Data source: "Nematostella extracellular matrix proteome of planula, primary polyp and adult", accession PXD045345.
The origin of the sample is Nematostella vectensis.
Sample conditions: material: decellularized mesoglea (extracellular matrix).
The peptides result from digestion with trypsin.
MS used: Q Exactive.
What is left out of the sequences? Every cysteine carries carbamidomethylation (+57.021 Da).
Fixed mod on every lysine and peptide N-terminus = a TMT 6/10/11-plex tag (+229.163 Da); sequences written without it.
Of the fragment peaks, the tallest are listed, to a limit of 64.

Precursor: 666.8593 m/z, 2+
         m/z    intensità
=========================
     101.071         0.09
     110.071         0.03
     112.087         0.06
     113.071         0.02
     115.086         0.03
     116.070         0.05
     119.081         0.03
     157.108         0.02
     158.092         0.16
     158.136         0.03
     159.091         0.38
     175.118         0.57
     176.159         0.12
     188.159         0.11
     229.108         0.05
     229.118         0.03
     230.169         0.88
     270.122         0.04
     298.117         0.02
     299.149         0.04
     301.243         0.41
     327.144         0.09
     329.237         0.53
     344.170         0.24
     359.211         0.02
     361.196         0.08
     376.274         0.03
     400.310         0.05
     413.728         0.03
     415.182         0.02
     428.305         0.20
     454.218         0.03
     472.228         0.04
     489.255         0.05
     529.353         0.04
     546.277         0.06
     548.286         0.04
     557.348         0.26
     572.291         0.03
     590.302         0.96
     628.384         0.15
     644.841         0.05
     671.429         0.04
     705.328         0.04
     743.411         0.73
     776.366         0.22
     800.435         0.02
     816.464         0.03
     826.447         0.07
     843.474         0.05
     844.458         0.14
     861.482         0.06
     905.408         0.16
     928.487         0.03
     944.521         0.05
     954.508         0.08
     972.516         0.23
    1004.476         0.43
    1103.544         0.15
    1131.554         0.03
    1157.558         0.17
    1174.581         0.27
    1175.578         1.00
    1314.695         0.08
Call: VVEADTQWR (confident)
Modified residues: only the fixed ones
Precursor error: +0.3 ppm
Explained intensity: 73%
Cleavages seen: 8 of 8
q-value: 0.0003
Species: Nematostella vectensis
Fragment ions: 590.302 = y4+, 230.169 = intact tag, 743.411 = b5+, 175.118 = y1+, 329.237 = b1+, 1004.476 = y8+, 301.243 = a1+, 159.091 = immonium W, 557.348 = b3+, 344.170 = y2-NH3+, 972.516 = b7+, 776.366 = y6+, 428.305 = b2+, 905.408 = y7+, 158.092 = y1-NH3+, 628.384 = b4+, 844.458 = b6+, 101.071 = immonium Q, 361.196 = y2+, 954.508 = b7-H2O+, 826.447 = b6-H2O+, 112.087 = immonium R-NH3, 400.310 = a2+, 944.521 = a7+, 489.255 = y3+, 529.353 = a3+, 705.328 = y5+, 472.228 = y3-NH3+, 816.464 = a6+, 572.291 = y4-H2O+, 229.118 = int VE, 415.182 = int VEAD, 157.108 = y1-H2O+